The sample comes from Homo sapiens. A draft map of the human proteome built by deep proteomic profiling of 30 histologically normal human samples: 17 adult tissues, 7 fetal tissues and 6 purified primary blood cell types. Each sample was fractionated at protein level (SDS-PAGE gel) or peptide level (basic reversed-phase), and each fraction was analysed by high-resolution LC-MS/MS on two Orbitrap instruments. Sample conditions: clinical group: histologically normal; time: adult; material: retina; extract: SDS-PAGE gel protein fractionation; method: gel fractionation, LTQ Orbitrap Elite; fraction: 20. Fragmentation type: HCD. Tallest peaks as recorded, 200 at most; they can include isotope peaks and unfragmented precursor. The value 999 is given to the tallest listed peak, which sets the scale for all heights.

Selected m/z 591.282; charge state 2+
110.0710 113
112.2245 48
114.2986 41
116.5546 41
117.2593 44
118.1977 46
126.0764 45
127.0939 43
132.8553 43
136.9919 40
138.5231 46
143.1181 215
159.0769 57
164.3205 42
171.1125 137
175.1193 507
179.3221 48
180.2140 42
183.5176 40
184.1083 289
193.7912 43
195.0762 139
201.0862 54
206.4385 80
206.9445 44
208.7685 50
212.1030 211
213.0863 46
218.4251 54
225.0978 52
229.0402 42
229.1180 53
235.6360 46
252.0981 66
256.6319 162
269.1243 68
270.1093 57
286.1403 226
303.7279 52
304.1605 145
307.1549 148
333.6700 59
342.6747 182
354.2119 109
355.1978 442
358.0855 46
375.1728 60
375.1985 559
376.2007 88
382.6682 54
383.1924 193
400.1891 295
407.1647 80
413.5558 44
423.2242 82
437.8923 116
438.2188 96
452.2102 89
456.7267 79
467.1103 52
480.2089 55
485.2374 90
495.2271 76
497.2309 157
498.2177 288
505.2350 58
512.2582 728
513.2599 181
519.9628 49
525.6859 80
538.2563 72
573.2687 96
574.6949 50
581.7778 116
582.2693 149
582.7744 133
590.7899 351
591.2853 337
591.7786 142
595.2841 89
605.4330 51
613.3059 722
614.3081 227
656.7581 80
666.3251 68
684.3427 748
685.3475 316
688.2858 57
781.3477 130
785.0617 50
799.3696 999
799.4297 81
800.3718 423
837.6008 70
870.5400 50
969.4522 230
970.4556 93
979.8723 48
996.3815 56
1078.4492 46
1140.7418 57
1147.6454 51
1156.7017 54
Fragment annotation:
175.1193	y1 +R
304.1605	y2 +E
375.1985	y3 +A
512.2582	y4 +H
613.3059	y5 +T
307.1549	y5^2
684.3427	y6 +A
342.6747	y6^2
799.3696	y7 +D
400.1891	y7^2
456.7267	y8^2 +L
485.2374	y9^2 +G
213.0863	b2 +(pyro)-QT
270.1093	b3 +G
383.1924	b4 +L
498.2177	b5 +D
495.2271	y4-NH3
666.3251	y6-H2O
333.6700	y6-H2O^2
781.3477	y7-H2O
195.0762	b2-H2O
252.0981	b3-H2O
480.2089	b5-H2O
355.1978	a4
582.2693	precursor-H2O^2
143.1181	GL-CO internal
159.0769	TG internal
171.1125	GL internal
201.0862	AE internal
229.1180	LD internal
286.1403	GLD internal
110.0710	Imm-H
376.2007	y3+i
513.2599	y4+i
582.7744	precursor-H2O^2+i
614.3081	y5+i
685.3475	y6+i
800.3718	y7+i
Ranked matches: {"(pyro)-QTGLDATHAER": "99%"}
Mods: cyclisation to pyroglutamate on the N-terminus
Chemical formula: C48H76N16O19
Theoretical neutral mass: 1180.5473 Da
Share of listed intensity explained: 63%
Backbone bonds with an ion: 9 of 10
Source protein: Alpha-crystallin A chain (CRYAA, P02489)
Location: 147-157
Precursor neutral mass: 1180.549 Da